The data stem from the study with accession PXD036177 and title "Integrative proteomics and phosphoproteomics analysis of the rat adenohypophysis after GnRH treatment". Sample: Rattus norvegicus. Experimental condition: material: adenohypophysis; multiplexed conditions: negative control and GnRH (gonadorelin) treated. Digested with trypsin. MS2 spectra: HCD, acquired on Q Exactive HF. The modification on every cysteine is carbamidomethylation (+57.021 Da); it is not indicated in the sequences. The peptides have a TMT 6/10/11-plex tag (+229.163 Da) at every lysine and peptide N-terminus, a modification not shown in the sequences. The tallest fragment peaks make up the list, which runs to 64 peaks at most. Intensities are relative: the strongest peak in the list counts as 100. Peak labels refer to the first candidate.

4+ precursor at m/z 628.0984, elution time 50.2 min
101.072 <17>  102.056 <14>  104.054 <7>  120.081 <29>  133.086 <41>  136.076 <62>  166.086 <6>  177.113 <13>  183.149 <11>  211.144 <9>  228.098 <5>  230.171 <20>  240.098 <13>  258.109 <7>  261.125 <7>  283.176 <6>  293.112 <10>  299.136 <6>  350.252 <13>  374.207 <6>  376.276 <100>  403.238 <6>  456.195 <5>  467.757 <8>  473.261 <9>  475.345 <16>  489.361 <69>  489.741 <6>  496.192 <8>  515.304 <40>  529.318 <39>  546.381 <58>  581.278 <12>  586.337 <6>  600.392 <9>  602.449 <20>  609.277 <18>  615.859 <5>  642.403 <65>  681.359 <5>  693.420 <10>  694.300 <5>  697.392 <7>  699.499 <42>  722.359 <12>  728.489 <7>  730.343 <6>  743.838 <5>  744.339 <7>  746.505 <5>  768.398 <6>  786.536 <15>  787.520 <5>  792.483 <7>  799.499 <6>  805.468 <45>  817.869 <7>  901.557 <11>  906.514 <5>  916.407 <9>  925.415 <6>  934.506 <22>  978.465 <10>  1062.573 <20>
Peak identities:
y1 +K: 376.276
y2 +L: 489.361
y3 +L: 602.449
y4 +P: 699.499
y4²⁺: 350.252
y5 +S: 786.536
y6 +D: 901.557
b3 +AID: 529.318
b4 +I: 642.403
b5 +Y: 805.468
b6 +E: 934.506
b7 +Q: 1062.573
a6: 906.514
int(PL-CO): 183.149
int(PL): 211.144
int(EQ-H2O): 240.098
int(EQ): 258.109
int(YE): 293.112
imm(Q): 101.072
imm(E): 102.056
imm(M): 104.054
imm(Y): 136.076
whole tag: 230.171
Candidates, best first: {"AIDIYEQVGTSAMDSPLLK": "99%"}
Formula: C106[13C]8H187N23[15N]2O35S; Matched intensity: 59%; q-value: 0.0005; From protein: Alpha-soluble NSF attachment protein (Napa, P54921); Location: 181-199; Observed mass: 2508.364 Da; Order not fixed by the main ion series: A1-D3, V8-M13